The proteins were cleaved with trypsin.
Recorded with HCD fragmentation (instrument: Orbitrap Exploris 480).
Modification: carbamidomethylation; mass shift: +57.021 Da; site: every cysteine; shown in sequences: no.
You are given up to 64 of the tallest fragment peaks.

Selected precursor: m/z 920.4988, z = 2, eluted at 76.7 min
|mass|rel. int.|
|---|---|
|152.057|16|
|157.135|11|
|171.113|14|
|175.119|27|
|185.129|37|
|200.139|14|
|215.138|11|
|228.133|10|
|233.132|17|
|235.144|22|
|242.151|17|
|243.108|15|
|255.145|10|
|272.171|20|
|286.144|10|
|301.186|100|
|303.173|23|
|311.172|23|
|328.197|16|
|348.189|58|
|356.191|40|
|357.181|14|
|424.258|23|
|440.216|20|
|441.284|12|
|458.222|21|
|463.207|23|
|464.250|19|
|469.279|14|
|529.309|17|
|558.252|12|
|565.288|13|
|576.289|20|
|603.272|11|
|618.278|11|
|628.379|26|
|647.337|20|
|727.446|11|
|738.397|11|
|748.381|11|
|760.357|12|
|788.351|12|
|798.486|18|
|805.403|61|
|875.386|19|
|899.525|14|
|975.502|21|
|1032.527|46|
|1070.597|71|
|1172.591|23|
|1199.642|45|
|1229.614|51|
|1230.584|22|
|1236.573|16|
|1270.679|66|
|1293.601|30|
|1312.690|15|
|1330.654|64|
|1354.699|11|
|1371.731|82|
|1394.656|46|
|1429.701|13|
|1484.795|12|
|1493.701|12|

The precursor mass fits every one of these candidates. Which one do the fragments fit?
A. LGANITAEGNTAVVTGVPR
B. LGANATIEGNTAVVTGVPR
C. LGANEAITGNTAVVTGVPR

Candidate A, LGANITAEGNTAVVTGVPR. How many b and y ions does each candidate match? 16 for A, 13 for B and 12 for C.

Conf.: 99%
Ions assigned: y1 = 175.119; y2 = 272.171; y5 = 529.309; y6 = 628.379; y7 = 727.446; y8 = 798.486; y9 = 899.525; y11 = 1070.597; y12 = 1199.642; y13 = 1270.679; y14 = 1371.731; y15 = 1484.795; b2 = 171.113; b3 = 242.151; b4 = 356.191; b5 = 469.279; y2-17 = 255.145; y14-17 = 1354.699; a4 = 328.197; a5 = 441.284; GAN internal = 243.108
Apparently also in the isolation window: IAYVTGGM[Oxidation]GGIGTAICQR (2+, m/z 920.96): b2 = 185.129; b3 = 348.189; y3 = 463.207; y4 = 576.289; y6 = 748.381; y7 = 805.403; y9 = 975.502; y10 = 1032.527; y13 = 1293.601; y14 = 1394.656